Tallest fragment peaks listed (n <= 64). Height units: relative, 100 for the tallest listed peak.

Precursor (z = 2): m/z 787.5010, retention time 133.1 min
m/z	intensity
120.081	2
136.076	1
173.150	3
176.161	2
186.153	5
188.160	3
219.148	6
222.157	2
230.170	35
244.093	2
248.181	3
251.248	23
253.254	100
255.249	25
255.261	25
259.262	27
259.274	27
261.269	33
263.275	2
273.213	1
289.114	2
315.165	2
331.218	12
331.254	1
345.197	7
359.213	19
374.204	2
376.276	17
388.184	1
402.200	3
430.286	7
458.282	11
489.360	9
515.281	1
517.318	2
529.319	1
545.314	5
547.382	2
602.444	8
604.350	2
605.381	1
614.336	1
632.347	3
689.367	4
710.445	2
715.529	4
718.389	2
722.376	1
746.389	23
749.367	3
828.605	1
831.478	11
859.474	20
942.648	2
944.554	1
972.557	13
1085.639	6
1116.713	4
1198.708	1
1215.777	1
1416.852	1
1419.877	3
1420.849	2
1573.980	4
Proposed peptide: [TMT6plex]-EVSSGGIILLK[TMT6plex] (near certain)
Modified residues: a TMT 6/10/11-plex tag on the N-terminus and a TMT 6/10/11-plex tag on K11 | Elemental formula: C66[13C]8H130N14[15N]2O20 | Calculated mass: 1572.9856 Da
What each peak is: cleaved tag (230.170); internal-SSGG (289.114); internal-SGGI (315.165); a1 (331.218); b1 (359.213); y1 (376.276); a2 (430.286); b2 (458.282); y2 (489.360); a3 (517.318); b3 (545.314); y3 (602.444); a4 (604.350); b4-H2O (614.336); b4 (632.347); b5 (689.367); y4 (715.529); a6 (718.389); b6 (746.389); y5 (828.605); a7 (831.478); b7 (859.474); y7 (942.648); b8 (972.557); b9 (1085.639); y9 (1116.713); y10 (1215.777)

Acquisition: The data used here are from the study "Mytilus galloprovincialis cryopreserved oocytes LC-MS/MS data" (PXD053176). Organism of origin: Mytilus galloprovincialis. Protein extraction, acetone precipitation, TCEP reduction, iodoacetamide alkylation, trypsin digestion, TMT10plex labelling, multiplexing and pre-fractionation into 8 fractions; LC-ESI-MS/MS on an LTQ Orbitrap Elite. Sample details: material: oocytes; multiplexed conditions: seawater control, DMSO 1.5 M, ethylene glycol 1.5 M, each cryoprotectant with flash freezing or monitored slow freezing; fraction: 6. The peptides come from proteins digested with trypsin. Instrument = LTQ Orbitrap Elite.